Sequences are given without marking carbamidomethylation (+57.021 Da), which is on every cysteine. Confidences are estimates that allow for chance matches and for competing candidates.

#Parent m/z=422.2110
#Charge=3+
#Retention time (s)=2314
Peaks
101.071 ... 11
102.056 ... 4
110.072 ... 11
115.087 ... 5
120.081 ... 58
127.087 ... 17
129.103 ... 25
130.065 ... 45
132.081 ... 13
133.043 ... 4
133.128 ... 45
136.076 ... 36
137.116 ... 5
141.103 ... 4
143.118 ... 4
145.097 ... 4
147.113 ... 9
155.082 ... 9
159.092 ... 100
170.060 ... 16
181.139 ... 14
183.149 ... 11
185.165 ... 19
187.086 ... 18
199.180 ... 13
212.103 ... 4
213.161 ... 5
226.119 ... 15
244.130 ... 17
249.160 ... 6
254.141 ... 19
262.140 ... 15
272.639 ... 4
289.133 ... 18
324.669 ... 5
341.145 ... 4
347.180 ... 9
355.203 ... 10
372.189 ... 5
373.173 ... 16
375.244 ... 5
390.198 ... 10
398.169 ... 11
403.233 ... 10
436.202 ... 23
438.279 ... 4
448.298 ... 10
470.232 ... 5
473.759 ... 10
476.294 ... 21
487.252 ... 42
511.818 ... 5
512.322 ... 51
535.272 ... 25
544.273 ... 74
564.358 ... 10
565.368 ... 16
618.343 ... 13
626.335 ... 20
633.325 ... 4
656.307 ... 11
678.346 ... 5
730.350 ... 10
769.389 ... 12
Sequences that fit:
1. CKFVWGPQDK (confidence 0.99)
Chemical formula: C58H85N15O15S
Calculated mass: 1263.6070 Da
Intensity explained: 51%
Species: Homo sapiens
Measured neutral mass: 1263.611 Da
Order not shown by the fragments: C1-K2
Annotated peaks: 159.092 is immonium W; 544.273 is y5; 120.081 is immonium F; 487.252 is y4; 535.272 is b4; 129.103 is y1-H2O; 436.202 is b3; 187.086 is y3-NH3++; 289.133 is b2; 127.087 is GP-CO internal; 244.130 is y4++; 373.173 is y3-NH3; 226.119 is PQ internal; 262.140 is y2; 101.071 is immonium Q; 398.169 is GPQD internal; 390.198 is y3; 730.350 is y6; 155.082 is GP internal; 147.113 is y1; 372.189 is y3-H2O; 341.145 is PQD internal; 133.043 is a1; 272.639 is y5++

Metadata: Sample species: Homo sapiens. The proteins were cleaved with trypsin. For these spectra the fragmentation method was HCD.